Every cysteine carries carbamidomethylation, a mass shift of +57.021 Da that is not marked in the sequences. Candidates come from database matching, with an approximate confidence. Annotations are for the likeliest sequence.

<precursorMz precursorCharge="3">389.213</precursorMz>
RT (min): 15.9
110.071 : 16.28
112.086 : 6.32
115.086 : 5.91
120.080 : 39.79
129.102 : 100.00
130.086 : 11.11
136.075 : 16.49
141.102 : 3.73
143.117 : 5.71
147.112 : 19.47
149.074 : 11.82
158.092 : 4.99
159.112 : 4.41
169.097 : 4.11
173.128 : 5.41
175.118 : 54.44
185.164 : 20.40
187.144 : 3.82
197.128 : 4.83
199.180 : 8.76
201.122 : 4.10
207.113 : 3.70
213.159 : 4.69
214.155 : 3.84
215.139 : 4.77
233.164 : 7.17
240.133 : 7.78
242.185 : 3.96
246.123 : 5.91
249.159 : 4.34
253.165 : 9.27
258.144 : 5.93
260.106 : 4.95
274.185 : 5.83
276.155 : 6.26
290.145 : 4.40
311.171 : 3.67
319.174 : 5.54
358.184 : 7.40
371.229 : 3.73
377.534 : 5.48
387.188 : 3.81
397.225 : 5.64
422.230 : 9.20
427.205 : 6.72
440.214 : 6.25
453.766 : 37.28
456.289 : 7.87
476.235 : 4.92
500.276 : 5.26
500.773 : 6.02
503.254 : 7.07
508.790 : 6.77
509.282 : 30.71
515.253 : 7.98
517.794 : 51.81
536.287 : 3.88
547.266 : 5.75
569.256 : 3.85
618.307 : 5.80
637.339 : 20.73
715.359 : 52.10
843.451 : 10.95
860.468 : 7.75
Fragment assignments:
175.12,y1+
290.15,y2+
427.21,y3+
637.34,y5+
319.17,y5++
397.23,y6++
453.77,y7++
517.79,y8++
260.11,b2+
158.09,y1-NH3+
508.79,y8-H2O++
509.28,y8-NH3++
110.07,imm H
112.09,imm R-NH3
First choice: MQIRPLHDR [99%]
Chemical formula: C49H84N18O13S
Theoretical neutral mass: 1164.6186 Da
Explained intensity: 33%
Bonds covered: 7 of 8
Residues the ladder does not order: P5-L6

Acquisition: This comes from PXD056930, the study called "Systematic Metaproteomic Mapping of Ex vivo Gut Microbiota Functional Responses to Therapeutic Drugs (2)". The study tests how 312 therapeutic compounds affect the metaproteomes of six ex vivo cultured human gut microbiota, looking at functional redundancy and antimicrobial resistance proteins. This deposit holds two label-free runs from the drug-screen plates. Conditions of this sample: organism: human gut metagenome; material: feces (ex vivo cultured gut microbiota). Cleavage enzyme: trypsin. Acquisition: HCD on Orbitrap Exploris 480.